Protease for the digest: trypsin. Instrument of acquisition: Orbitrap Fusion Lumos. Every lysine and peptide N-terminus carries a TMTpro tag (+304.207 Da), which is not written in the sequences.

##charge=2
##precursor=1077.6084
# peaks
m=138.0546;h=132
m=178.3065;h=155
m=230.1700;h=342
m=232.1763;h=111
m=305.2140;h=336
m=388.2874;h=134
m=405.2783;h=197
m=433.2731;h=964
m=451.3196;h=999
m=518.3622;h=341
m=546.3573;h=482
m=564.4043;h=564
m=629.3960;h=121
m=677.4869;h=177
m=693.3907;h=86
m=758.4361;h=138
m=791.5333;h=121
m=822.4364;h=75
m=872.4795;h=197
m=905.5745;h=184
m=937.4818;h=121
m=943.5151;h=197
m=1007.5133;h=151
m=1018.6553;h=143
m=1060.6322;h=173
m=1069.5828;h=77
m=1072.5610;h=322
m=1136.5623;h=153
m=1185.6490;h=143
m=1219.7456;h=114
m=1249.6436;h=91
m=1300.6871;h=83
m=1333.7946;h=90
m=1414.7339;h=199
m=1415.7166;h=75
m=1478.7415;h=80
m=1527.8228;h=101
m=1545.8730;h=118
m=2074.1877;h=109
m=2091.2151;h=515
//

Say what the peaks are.
305.2140,whole tag
405.2783,a1
433.2731,b1
451.3196,y1
518.3622,a2
546.3573,b2
564.4043,y2
629.3960,b3-CH4SO
677.4869,y3
693.3907,b3
758.4361,b4-CH4SO
791.5333,y4
822.4364,b4
872.4795,b5-CH4SO
905.5745,y5
943.5151,b6-CH4SO
1007.5133,b6
1018.6553,y6
1072.5610,b7-CH4SO
1136.5623,b7
1185.6490,b8-CH4SO
1249.6436,b8

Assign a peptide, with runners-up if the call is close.
1. QIM[Oxidation]ENAEINNIIK: 0.99

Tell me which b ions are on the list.
b1, b2, b3, b4, b6, b7 and b8.

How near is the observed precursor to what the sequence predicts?
Theory gives m/z 1077.6078; the error is then +0.5 ppm.